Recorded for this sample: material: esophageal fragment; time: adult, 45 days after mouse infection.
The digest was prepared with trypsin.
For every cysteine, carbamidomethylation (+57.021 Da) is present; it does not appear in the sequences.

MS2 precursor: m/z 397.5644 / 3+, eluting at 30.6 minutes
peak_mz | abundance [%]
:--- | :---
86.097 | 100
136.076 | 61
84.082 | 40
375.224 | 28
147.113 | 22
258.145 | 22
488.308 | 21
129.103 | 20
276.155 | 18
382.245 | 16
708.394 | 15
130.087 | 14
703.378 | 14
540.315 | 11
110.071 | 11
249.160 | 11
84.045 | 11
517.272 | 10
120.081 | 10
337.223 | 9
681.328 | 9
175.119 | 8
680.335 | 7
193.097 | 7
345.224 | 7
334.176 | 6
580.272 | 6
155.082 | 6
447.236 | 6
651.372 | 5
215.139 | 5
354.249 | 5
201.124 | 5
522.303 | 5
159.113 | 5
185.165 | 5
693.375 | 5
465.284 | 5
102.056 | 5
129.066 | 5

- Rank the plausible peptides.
  KGPVTGYIVEK 99%

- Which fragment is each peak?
  Imm-L/I (86.097) | Imm-Y (136.076) | Imm-K-NH3 (84.082) | y3 (375.224) | y1 (147.113) | y2-H2O (258.145) | y4 (488.308) | y1-H2O (129.103) | y2 (276.155) | b4 (382.245) | y6 (708.394) | y1-NH3 (130.087) | b7 (703.378) | b6 (540.315) | Imm-E-H2O (84.045) | int GYI (334.176) | int GP (155.082) | y5 (651.372) | a4 (354.249) | int VT (201.124) | b6-H2O (522.303) | b5-H2O (465.284) | Imm-E (102.056)

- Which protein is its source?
  non-specific serine/threonine protein kinase (A0A5K4ELN3), residues 3217 to 3227 (other genes whose proteins hold it: 1).

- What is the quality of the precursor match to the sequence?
  Taking 397.5642 as the calculated m/z, the error equals +0.6 ppm.